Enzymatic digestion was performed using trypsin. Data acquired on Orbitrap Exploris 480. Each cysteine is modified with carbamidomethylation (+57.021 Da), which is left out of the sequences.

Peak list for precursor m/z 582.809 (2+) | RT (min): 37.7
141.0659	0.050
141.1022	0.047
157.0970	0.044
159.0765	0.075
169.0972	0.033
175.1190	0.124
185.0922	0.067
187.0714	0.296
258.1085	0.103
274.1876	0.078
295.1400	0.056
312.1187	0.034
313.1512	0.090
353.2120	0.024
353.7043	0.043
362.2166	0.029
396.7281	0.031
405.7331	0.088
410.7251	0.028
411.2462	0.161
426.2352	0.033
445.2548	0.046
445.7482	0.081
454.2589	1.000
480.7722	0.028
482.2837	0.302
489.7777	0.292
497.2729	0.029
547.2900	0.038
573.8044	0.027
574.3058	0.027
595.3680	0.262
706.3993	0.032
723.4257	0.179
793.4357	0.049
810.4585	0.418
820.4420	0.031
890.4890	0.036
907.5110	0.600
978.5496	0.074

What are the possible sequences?
ADAPSQLAHVR, 0.99

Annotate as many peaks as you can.
AP-CO internal 141.1022
PS-CO internal 157.0970
a2 159.0765
AP internal 169.0972
y1 175.1190
PS internal 185.0922
b2 187.0714
b3 258.1085
y2 274.1876
PSQ-H2O internal 295.1400
PSQ internal 313.1512
y6-NH3 2+ 353.7043
y6 2+ 362.2166
y7-H2O 2+ 396.7281
y7 2+ 405.7331
y3 411.2462
PSQL internal 426.2352
y8-H2O 2+ 445.2548
y8-NH3 2+ 445.7482
y8 2+ 454.2589
y9-H2O 2+ 480.7722
y4 482.2837
y9 2+ 489.7777
PSQLA internal 497.2729
y10 2+ 547.2900
precursor-H2O 2+ 573.8044
precursor-H2O 2+ isotope 574.3058
y5 595.3680
y6-NH3 706.3993
y6 723.4257
y7-NH3 793.4357
y7 810.4585
y8-NH3 890.4890
y8 907.5110
y9 978.5496

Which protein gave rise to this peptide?
Apolipoprotein A-I (LOC127362115, A0A8P4GDQ8), residues 23 to 33.

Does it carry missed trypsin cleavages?
Missed sites: 0.

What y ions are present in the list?
y1, y2, y3, y4, y5, y6, y7, y8, y9 and y10.

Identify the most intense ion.
The peak at m/z 454.2589 is assigned to y8 2+, which represents the last 8 residues (PSQLAHVR), charge 2+.